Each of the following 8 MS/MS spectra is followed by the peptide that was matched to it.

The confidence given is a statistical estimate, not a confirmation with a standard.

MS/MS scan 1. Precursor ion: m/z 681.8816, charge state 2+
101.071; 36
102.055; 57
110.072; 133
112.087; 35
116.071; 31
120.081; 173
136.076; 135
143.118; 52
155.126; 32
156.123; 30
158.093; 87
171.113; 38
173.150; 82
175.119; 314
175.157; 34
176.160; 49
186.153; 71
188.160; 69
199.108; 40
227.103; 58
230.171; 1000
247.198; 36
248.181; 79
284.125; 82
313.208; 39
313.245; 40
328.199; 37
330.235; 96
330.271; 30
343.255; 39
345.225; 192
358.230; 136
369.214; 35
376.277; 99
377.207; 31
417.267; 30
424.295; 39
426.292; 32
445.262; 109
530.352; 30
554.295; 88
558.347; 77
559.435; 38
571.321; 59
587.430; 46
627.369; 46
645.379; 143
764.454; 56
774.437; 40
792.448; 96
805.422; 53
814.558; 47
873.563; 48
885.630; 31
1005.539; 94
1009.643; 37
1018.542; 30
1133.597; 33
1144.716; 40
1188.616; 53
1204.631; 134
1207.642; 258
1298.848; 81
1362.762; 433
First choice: (+229.16)-QSISFPEGLR
Est. probability: 99%
Close rivals: none close
Elemental formula: C58[13C]4H100N15[15N]O18
Precursor mass error: -1.4 ppm
Protein match: FERM, ARHGEF and pleckstrin domain-containing protein 2 (FARP2, O94887)
Order taken from the database: P6-E7, G8-L9
Fragment annotation: 101.071: imm(Q) | 102.055: imm(E) | 112.087: imm(R-17) | 120.081: imm(F) | 158.093: y1-17 | 175.119: y1 | 230.171: cleaved tag | 284.125: int PEG | 328.199: y3-17 | 330.235: a1 | 345.225: y3 | 358.230: b1 | 417.267: a2 | 445.262: b2 | 530.352: a3 | 554.295: y5-17 | 558.347: b3 | 571.321: y5 | 627.369: b4-18 | 645.379: b4 | 764.454: a5 | 774.437: b5-18 | 792.448: b5 | 805.422: y7 | 1005.539: y9 | 1018.542: b7 | 1362.762: precursor

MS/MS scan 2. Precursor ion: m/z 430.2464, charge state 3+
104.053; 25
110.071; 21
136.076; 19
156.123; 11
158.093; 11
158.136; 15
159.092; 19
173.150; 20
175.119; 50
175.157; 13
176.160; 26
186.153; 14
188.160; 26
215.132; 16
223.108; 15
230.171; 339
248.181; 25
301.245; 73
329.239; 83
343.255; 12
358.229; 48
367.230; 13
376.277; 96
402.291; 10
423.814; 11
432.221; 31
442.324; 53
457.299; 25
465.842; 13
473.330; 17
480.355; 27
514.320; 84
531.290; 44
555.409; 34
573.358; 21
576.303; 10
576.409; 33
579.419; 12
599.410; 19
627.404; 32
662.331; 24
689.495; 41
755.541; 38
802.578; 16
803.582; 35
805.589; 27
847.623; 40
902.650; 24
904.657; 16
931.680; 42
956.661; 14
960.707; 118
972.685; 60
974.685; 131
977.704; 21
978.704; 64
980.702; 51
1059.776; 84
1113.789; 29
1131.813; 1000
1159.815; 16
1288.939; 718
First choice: (+229.16)-QVGLMVQER
Est. probability: 90%
Close rivals: none close
Elemental formula: C52[13C]4H98N15[15N]O16S
Precursor mass error: +0.1 ppm
Protein match: Alpha-aminoadipic semialdehyde dehydrogenase (ALDH7A1, P49419)
Order taken from the database: Q7-E8
Fragment annotation: 104.053: imm(M) | 158.093: y1-17 | 175.119: y1 | 230.171: cleaved tag | 358.229: b1 | 432.221: y3 | 457.299: b2 | 514.320: b3 | 531.290: y4 | 599.410: a4 | 627.404: b4 | 662.331: y5

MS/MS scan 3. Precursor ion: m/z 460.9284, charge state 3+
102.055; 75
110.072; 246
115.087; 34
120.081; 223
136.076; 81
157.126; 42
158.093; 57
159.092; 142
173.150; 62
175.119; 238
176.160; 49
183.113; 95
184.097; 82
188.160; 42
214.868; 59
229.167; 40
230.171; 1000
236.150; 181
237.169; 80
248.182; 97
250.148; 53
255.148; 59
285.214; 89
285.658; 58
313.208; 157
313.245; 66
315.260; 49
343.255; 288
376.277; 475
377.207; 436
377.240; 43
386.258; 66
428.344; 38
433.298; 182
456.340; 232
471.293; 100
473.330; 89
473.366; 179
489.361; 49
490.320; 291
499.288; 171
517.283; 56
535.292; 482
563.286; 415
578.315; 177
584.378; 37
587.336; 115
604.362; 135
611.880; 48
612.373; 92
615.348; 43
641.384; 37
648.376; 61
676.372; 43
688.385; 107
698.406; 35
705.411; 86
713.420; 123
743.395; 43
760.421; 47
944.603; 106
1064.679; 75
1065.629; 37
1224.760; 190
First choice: (+229.16)-M(+15.99)WITNGGK(+229.16)
Est. probability: 99%
Close rivals: none close
Elemental formula: C56[13C]8H103N13[15N]2O16S
Precursor mass error: -0.2 ppm
Protein match: Medium-chain specific acyl-CoA dehydrogenase, mitochondrial (ACADM, P11310)
Order taken from the database: none
Fragment annotation: 159.092: imm(W) | 230.171: cleaved tag | 376.277: y1 | 377.207: b1 | 433.298: y2 | 490.320: y3 | 499.288: b2-64 | 535.292: a2 | 563.286: b2 | 587.336: y4-17 | 604.362: y4 | 612.373: b3-64 | 648.376: a3 | 676.372: b3 | 688.385: y5-17 | 705.411: y5 | 713.420: b4-64

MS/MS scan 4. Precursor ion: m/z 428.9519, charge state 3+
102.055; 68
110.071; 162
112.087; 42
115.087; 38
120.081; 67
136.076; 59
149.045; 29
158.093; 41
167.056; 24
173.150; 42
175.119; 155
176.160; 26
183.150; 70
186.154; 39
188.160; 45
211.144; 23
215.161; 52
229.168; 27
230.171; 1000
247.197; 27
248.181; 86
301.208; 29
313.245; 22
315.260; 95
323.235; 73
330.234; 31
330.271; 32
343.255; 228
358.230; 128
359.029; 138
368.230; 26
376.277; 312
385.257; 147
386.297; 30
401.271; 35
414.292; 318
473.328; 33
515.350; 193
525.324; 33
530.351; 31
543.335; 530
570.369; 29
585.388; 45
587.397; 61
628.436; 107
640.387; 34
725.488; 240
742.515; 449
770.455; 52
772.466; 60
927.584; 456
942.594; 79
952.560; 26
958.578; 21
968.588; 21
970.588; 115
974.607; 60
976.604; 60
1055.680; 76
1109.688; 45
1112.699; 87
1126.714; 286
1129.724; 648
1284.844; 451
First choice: (+229.16)-LAEPLRK(+229.16)
Est. probability: 98%
Close rivals: none close
Elemental formula: C53[13C]8H107N13[15N]2O14
Precursor mass error: +0.6 ppm
Protein match: Outer kinetochore KNL1 complex subunit KNL1 (KNL1, Q8NG31)
Order taken from the database: L5-R6
Fragment annotation: 102.055: imm(E) | 112.087: imm(R-17) | 230.171: cleaved tag | 315.260: a1 | 323.235: y3^2 | 343.255: b1 | 376.277: y1 | 386.297: a2 | 414.292: b2 | 515.350: y2-17 | 525.324: b3-18 | 543.335: b3 | 628.436: y3-17 | 640.387: b4 | 725.488: y4-17 | 742.515: y4 | 942.594: y6 | 1284.844: precursor

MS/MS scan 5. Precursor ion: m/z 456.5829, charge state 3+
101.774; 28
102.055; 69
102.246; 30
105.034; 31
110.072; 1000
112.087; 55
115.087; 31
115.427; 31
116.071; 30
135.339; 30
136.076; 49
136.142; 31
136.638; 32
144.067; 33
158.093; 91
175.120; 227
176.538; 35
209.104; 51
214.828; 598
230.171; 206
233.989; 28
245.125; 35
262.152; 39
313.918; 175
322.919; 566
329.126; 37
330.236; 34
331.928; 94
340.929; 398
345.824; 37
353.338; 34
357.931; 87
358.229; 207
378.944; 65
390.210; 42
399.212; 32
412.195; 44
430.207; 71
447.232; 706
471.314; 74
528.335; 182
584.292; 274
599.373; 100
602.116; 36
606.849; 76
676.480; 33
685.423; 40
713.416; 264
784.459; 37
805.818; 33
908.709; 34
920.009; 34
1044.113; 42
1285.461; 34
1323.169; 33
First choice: (+229.16)-QIGANAHGAGSR
Est. probability: 99%
Close rivals: none close
Elemental formula: C53[13C]4H95N20[15N]O18
Precursor mass error: +0.0 ppm
Protein match: Histone-lysine N-methyltransferase, H3 lysine-79 specific (DOT1L, Q8TEK3)
Order taken from the database: A9-G10
Fragment annotation: 110.072: imm(H) | 112.087: imm(R-17) | 158.093: y1-17 | 175.120: y1 | 209.104: int AH | 230.171: cleaved tag | 245.125: y2-17 | 262.152: y2 | 330.236: a1 | 358.229: b1 | 390.210: y4 | 412.195: y9-17^2 | 430.207: y5-17 | 447.232: y5 | 471.314: b2 | 528.335: b3 | 584.292: y6 | 599.373: b4 | 685.423: a5 | 713.416: b5 | 784.459: b6

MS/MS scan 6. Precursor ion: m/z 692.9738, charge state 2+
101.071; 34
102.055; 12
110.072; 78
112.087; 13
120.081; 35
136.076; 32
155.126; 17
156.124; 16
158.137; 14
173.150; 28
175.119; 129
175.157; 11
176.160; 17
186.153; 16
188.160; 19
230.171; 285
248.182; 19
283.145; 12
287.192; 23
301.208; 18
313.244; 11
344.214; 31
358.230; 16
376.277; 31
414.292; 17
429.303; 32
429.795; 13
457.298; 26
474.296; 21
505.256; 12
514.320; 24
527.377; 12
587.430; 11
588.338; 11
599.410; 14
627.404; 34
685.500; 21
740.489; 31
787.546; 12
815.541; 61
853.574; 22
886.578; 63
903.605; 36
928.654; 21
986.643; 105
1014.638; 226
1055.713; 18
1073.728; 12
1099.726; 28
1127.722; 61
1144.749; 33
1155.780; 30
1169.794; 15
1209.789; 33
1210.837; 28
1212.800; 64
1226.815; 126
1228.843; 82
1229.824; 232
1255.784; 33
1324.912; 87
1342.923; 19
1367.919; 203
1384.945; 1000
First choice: (+229.16)-GGLGLILK(+229.16)R
Est. probability: 90%
Close rivals: none close
Elemental formula: C58[13C]8H119N15[15N]2O14
Precursor mass error: -0.1 ppm
Protein match: 26S proteasome non-ATPase regulatory subunit 10 (PSMD10, O75832)
Order taken from the database: none
Fragment annotation: 112.087: imm(R-17) | 175.119: y1 | 230.171: cleaved tag | 287.192: b1 | 344.214: b2 | 429.303: a3 | 457.298: b3 | 514.320: b4 | 599.410: a5 | 627.404: b5 | 740.489: b6 | 853.574: b7 | 928.654: y6 | 1210.837: b8 | 1384.945: precursor

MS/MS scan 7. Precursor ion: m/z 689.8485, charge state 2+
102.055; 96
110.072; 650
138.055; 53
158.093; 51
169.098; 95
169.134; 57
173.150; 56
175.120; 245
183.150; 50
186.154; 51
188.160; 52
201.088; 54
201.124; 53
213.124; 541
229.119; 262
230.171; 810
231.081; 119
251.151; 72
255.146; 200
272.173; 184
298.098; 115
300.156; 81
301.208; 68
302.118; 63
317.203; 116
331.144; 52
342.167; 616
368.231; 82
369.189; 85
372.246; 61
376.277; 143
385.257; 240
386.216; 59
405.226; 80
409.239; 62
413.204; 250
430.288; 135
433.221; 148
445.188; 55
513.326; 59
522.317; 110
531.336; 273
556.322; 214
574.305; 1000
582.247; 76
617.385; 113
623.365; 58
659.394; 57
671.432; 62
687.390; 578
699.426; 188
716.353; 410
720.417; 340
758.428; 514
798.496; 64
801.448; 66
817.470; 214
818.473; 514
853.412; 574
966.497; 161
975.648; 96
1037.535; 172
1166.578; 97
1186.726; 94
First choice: (+42.01)-AVEALHC(+57.02)GLNPR
Est. probability: 99%
Close rivals: none close
Elemental formula: C58H95N19O18S
Precursor mass error: +0.1 ppm
Protein match: Sterile alpha motif domain-containing protein 12 (SAMD12, Q8N8I0)
Order taken from the database: A1-V2, G8-L9
Fragment annotation: 102.055: imm(E) | 110.072: imm(H) | 158.093: y1-17 | 175.120: y1 | 213.124: b2 | 255.146: y2-17 | 272.173: y2 | 300.156: int VEA | 331.144: int C(+57.02)GL | 342.167: b3 | 369.189: y3-17 | 386.216: y3 | 413.204: b4 | 445.188: int C(+57.02)GLN | 556.322: y5 | 716.353: y6 | 853.412: y7 | 966.497: y8 | 1037.535: y9 | 1166.578: y10

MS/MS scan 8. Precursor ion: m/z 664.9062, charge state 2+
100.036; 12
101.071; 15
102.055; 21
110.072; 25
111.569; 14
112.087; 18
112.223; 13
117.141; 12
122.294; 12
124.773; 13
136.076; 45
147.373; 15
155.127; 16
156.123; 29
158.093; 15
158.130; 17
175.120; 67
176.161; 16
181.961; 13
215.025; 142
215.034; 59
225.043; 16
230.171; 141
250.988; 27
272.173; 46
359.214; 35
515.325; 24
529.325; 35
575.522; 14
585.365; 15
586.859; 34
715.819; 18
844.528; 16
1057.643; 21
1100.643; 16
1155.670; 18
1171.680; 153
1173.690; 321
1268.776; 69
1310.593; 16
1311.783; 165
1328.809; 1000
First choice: (+229.16)-EQK(+229.16)VNPR
Est. probability: 90%
Close rivals: none close
Elemental formula: C52[13C]8H103N15[15N]2O16
Precursor mass error: +0.1 ppm
Protein match: Arginine--tRNA ligase, cytoplasmic (RARS1, P54136)
Order taken from the database: Q2-K3, V4-N5
Fragment annotation: 101.071: imm(Q) | 102.055: imm(E) | 112.087: imm(R-17) | 158.093: y1-17 | 175.120: y1 | 230.171: cleaved tag | 272.173: y2 | 359.214: b1 | 529.325: b5^2 | 844.528: b3 | 1057.643: b5 | 1328.809: precursor

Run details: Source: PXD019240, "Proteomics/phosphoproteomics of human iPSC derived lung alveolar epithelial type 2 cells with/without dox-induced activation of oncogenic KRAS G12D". The biological source of the sample is Homo sapiens. Digest: trypsin. The experiment used Q Exactive HF-X as its mass spectrometer. Charge deconvolution was applied to those fragments whose charge was readable.